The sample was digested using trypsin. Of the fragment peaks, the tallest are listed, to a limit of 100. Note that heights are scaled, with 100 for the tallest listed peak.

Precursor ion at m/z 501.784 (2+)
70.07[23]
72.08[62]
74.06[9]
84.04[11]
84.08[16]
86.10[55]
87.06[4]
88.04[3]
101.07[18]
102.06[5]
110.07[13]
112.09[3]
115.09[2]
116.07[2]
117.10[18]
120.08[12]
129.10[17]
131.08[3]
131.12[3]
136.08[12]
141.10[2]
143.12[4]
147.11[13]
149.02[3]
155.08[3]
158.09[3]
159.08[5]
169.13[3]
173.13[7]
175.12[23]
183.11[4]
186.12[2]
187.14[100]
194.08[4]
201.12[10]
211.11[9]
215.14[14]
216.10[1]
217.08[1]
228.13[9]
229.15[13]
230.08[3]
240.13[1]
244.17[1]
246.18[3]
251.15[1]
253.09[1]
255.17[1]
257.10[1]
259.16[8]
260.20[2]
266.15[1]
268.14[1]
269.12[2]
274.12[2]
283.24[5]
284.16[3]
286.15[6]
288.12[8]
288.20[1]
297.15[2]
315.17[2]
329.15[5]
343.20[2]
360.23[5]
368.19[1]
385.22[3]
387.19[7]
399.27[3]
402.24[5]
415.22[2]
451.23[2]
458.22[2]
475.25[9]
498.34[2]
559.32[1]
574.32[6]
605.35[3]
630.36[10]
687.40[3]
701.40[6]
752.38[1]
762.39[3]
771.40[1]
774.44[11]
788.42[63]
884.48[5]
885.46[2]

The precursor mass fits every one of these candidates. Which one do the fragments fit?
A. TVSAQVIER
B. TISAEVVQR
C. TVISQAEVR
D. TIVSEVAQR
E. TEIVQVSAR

Candidate B.

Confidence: 99%
Peak assignments: y1 = 175.12 | y3 = 402.24 | y5 = 630.36 | y6 = 701.40 | y7 = 788.42 | b2 = 215.14 | y1-NH3 = 158.09 | y2-NH3 = 286.15 | y3-NH3 = 385.22 | y7-NH3 = 771.40 | y8-NH3 = 884.48 | b3-H2O = 284.16 | a1 = 74.06 | a2 = 187.14 | int. SA-CO = 131.08 | int. SA = 159.08 | int. IS-CO = 173.13 | int. IS-H2O = 183.11 | int. IS = 201.12 | int. VQ = 228.13 | int. SAE = 288.12 | int. SAEV = 387.19 | immonium V = 72.08 | immonium E-H2O = 84.04 | immonium L/I = 86.10 | immonium Q = 101.07 | immonium E = 102.06 | immonium R-NH3 = 112.09